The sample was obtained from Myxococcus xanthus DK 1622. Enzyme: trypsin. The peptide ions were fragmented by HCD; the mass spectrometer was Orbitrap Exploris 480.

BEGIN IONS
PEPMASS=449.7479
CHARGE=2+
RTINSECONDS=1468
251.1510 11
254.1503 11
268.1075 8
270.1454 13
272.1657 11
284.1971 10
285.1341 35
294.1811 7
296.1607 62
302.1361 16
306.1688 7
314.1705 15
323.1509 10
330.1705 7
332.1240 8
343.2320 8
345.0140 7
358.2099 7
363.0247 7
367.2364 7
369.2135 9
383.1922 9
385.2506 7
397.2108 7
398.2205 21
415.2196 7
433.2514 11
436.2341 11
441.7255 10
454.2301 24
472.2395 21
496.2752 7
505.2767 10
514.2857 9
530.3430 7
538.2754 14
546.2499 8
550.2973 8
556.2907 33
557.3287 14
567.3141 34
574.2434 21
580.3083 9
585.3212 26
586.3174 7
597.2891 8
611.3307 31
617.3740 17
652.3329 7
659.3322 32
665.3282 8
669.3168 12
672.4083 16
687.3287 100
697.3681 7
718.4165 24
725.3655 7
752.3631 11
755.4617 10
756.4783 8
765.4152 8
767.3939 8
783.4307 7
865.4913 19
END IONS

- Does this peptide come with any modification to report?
  None.

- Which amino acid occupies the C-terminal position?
  P = proline.

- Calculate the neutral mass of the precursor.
  It comes to 897.481 Da, via (m/z − 1.00728) × 2.

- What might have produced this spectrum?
  LGLTEAPTP 98%

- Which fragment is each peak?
  * 296.1607 = y3-H2O
* 567.3141 = b6-H2O
* 585.3212 = b6
* 302.1361 = internal TEA
* 314.1705 = y3
* 557.3287 = a6
* 270.1454 = internal APT
* 284.1971 = b3
* 514.2857 = b5
* 597.2891 = y6-H2O
* 767.3939 = y8-H2O
* 765.4152 = b8-H2O
* 496.2752 = b5-H2O
* 367.2364 = b4-H2O
* 415.2196 = internal LTEA
* 385.2506 = b4
* 783.4307 = b8

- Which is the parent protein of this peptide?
  Propionyl-CoA carboxylase, alpha subunit (pccA, Q1DDA2), residues 323 to 331.

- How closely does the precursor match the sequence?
  With a calculated m/z of 449.7477, the error comes to +0.6 ppm.

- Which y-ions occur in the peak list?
  y3.